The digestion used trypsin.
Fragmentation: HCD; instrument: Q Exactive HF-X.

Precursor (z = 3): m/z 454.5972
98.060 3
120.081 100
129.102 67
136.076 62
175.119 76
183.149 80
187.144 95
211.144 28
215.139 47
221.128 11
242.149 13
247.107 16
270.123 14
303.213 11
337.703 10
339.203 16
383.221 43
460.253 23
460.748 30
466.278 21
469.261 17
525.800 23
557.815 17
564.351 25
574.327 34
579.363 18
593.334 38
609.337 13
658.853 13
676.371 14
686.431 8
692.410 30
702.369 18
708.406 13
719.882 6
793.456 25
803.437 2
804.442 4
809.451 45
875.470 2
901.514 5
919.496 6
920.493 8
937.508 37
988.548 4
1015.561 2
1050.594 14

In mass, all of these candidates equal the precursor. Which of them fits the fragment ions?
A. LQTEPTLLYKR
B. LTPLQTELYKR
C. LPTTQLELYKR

B. Matched b and y ions per candidate: 5 for A, 12 for B and 8 for C.

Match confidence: firm, 99%
Marked peaks:
- y1+, 175.119
- y2+, 303.213
- y3+, 466.278
- y4+, 579.363
- y5+, 708.406
- y6+, 809.451
- y7+, 937.508
- y7++, 469.261
- y8+, 1050.594
- y8++, 525.800
- y9++, 574.327
- y9+++, 383.221
- b2+, 215.139
- y7-H2O+, 919.496
- y7-H2O++, 460.253
- y7-NH3++, 460.748
- a2+, 187.144
- int PL-CO, 183.149
- int PL, 211.144
- int LQ, 242.149
- int PLQ, 339.203
- imm Y, 136.076